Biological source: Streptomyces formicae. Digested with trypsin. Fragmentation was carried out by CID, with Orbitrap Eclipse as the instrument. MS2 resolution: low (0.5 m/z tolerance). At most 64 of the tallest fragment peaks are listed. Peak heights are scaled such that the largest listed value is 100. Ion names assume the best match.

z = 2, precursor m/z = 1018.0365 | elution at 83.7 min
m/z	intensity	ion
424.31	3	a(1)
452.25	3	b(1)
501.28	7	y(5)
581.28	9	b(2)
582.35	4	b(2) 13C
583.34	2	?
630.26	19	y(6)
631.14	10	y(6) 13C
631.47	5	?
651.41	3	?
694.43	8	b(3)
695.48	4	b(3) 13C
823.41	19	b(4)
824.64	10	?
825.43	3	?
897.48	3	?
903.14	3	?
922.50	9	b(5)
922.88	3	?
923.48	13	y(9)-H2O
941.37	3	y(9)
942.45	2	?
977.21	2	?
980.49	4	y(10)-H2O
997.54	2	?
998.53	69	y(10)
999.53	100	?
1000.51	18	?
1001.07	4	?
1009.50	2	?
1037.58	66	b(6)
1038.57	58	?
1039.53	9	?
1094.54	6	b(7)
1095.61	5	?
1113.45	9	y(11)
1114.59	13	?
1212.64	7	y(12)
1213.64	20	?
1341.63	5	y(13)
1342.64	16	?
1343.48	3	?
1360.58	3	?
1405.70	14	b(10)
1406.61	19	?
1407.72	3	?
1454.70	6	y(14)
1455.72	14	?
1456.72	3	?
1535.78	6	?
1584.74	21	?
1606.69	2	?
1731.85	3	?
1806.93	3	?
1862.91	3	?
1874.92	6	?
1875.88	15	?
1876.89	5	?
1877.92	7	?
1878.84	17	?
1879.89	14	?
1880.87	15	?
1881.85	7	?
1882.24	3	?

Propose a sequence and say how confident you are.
{"[TMTpro]-FELEVDGPVDEAALAR": "99%"}